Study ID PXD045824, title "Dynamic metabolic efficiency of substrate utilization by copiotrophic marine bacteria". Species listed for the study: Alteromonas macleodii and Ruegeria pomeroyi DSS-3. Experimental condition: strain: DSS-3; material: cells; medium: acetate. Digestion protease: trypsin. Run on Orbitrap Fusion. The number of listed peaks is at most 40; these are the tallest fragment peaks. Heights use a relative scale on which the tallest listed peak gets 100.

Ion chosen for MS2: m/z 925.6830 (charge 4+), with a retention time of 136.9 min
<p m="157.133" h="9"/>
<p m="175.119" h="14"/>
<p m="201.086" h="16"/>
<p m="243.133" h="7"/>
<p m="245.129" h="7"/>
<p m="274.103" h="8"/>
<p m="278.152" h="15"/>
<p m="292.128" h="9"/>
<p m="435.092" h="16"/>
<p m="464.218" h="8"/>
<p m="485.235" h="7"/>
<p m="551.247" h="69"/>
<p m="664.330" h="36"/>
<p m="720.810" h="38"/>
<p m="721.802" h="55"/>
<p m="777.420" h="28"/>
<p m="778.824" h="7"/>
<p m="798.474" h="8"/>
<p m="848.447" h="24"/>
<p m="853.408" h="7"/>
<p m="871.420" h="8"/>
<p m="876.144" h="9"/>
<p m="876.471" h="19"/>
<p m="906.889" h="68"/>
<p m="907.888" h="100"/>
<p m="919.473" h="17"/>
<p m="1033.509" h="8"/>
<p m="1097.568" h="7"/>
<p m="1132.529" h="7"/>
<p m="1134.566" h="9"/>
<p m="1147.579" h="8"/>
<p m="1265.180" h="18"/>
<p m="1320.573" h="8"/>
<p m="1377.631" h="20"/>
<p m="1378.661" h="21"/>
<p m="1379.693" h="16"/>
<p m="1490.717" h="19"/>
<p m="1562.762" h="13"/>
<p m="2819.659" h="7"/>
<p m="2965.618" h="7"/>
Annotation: y2 +MK (278.152), y4 +GE (464.218), y5 +S (551.247), y6 +I (664.330), y7 +L (777.420), y8 +A (848.447), y11 +NNA (1147.579), y13 +DD (1377.631), y14 +L (1490.717), b5 (485.235), b9 (871.420), b11 +FN (1132.529), b13 +MG (1320.573), b9-H2O (853.408), SGE internal (274.103), GYA internal (292.128)
Plausible peptides:
1) AGENLETGVFNMGLAEEGVGYALDDNNAALISGEMK	good, 90%
Chemical formula: C157H247N41O58S2 | Precursor mass error: -1.4 ppm | Share of listed intensity explained: 36% | Source protein: Sugar ABC transporter, periplasmic sugar-binding protein (SPO0379, Q5LXG2) | Taxon: Ruegeria pomeroyi | Neutral mass: 3698.703 Da